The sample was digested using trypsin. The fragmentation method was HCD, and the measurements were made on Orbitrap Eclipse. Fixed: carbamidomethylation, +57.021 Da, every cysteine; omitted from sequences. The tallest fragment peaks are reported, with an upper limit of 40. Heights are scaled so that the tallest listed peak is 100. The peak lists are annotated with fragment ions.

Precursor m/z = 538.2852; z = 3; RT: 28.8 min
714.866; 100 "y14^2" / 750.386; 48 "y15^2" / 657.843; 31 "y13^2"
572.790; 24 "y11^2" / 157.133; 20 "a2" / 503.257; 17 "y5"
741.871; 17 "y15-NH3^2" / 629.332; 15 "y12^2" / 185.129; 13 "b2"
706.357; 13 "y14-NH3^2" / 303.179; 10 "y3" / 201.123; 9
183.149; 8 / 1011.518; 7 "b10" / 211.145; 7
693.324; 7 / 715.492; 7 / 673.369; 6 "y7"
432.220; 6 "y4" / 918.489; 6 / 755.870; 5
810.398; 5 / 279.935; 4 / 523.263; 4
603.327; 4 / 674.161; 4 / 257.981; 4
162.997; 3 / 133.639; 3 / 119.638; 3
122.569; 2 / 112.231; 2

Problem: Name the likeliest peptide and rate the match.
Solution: LANGLGREEAVAEGAR
Confidence: high, 99%

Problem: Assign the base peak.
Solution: Assignment for m/z 714.866: y14^2, i.e. the last 14 residues (NGLGREEAVAEGAR), charge 2+.

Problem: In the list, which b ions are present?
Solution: b2 and b10.

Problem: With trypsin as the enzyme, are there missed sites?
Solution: Missed cleavages: 1; C-terminal to R7.

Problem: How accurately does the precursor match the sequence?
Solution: Calculated m/z: 538.2849; error: +0.6 ppm.